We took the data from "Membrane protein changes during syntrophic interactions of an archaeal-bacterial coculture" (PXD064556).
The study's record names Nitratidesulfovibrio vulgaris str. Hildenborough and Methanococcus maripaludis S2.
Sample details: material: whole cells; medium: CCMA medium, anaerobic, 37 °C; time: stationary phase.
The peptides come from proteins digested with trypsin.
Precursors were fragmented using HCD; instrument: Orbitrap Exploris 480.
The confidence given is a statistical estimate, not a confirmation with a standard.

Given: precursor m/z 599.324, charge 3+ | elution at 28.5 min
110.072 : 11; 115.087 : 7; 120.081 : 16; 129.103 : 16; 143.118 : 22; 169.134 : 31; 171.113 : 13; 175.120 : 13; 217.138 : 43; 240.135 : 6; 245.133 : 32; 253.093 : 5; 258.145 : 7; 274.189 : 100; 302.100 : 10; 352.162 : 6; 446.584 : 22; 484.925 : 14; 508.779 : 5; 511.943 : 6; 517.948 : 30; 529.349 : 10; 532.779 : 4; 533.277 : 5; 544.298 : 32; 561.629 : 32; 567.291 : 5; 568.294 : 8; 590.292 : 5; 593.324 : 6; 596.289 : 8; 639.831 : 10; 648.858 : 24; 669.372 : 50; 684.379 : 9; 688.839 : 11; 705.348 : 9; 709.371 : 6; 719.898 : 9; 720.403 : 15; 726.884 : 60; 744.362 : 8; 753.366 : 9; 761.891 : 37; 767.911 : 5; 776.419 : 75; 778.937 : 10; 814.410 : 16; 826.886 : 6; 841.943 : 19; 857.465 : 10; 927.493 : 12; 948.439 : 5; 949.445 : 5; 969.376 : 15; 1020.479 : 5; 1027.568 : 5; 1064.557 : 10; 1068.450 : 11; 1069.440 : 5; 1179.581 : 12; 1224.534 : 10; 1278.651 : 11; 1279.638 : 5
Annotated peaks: 110.07 immonium H | 175.12 y1 | 217.14 a2 | 245.13 b2 | 253.09 internal DH | 274.19 y2 | 352.16 internal VDH | 484.93 y13^3 | 508.78 y9^2 | 517.95 y14^3 | 544.30 y10^2 | 561.63 y15^3 | 568.29 a5 | 593.32 parent-18^3 | 596.29 b5 | 669.37 y12^2 | 709.37 b6 | 726.88 y13^2 | 744.36 y6-17 | 761.89 b14^2 | 767.91 y14-17^2 | 776.42 y14^2 | 841.94 y15^2
Sequences that fit:
1. LMVDHLAAALSERDVR: very high
Modified residues: none | Elemental formula: C76H130N24O24S | Monoisotopic mass: 1794.9411 Da | Explained intensity: 58% | Bond coverage: 9 of 15 | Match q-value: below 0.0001 | Neutral mass: 1794.950 Da | Order not shown by the fragments: A8-D14
Likely interfering peptide: LGSVAAPTAGLHFTPSLR [z=3] - 171.11 b2 | 258.15 b3 | 720.40 y6 | 857.47 y7 | 1027.57 y9